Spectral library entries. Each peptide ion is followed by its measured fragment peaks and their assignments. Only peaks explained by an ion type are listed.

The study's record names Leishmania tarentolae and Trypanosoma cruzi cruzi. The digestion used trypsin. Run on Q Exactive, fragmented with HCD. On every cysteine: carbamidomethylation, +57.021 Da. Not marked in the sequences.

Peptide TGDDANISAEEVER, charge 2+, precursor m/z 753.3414
159.0760|29(b2) 175.1191|34(y1) 389.1314|15(b4)
574.2132|18(b6) 732.3481|27(y6) 819.3790|100(y7)
932.4659|33(y8) 1046.5005|38(y9)
Match probability: 99%

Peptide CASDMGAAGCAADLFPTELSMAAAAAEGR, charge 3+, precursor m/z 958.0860
199.1084|21(int. PT) 232.0733|9(b2) 232.1404|23(y2)
310.1390|33(int. PTE-H2O) 328.1505|35(int. PTE) 361.1807|19(y3)
432.2206|19(y4) 441.2359|15(int. PTEL) 503.2572|30(y5)
574.2950|38(y6) 645.3317|31(y7) 693.2320|22(b7)
716.3716|47(y8) 764.2731|19(b8) 847.4094|34(y9)
934.4399|64(y10) 1047.5215|21(y11) 1238.4268|23(b13)
1277.6273|13(y13) 1374.6698|100(y14)
Match probability: 99%

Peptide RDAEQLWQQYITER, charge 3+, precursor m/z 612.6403
136.0758|54(immonium Y) 158.0927|6(y1-NH3) 159.0918|100(immonium W)
175.1195|33(y1) 231.0971|7(int. TE) 405.2095|17(y3)
518.2919|10(y4) 600.2722|21(b5) 681.3571|26(y5)
685.3605|19(a6) 713.3595|54(b6) 809.4149|22(y6)
899.4442|14(b7) 920.4478|8(y7-NH3) 937.4789|23(y7)
Match probability: 99%

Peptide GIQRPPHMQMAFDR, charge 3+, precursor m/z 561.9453
120.0809|9(immonium F) 143.1179|100(a2) 157.1078|3(y1-H2O)
158.0923|6(y1-NH3) 171.1129|16(b2) 175.1190|55(y1)
232.1115|2(int. MQ-CO) 235.1185|3(int. PH) 260.1060|11(int. MQ)
273.1198|5(y2-NH3) 276.6664|7(b5^2) 285.1671|9(int. QR)
290.1452|5(y2) 299.1706|3(b3) 331.1443|2(int. QMA)
334.1396|2(int. AFD) 393.7211|12(b7^2) 420.1851|3(y3-NH3)
427.2767|3(a4) 437.2154|8(y3) 455.2725|24(b4)
459.2415|3(b8^2) 491.2223|3(y4-NH3) 508.2521|26(y4)
523.2727|4(b9^2) 552.3255|4(b5) 615.2806|5(y10^2)
622.2640|4(y5-NH3) 639.2912|46(y5) 748.8510|4(y12-NH3^2)
749.3431|7(y6-H2O) 750.3264|12(y6-NH3) 757.3602|9(y12^2)
767.3503|40(y6) 786.4359|27(b7) 898.3907|37(y7)
917.4734|5(b8) 1035.4479|8(y8) 1229.5602|6(y10)
Match probability: 99%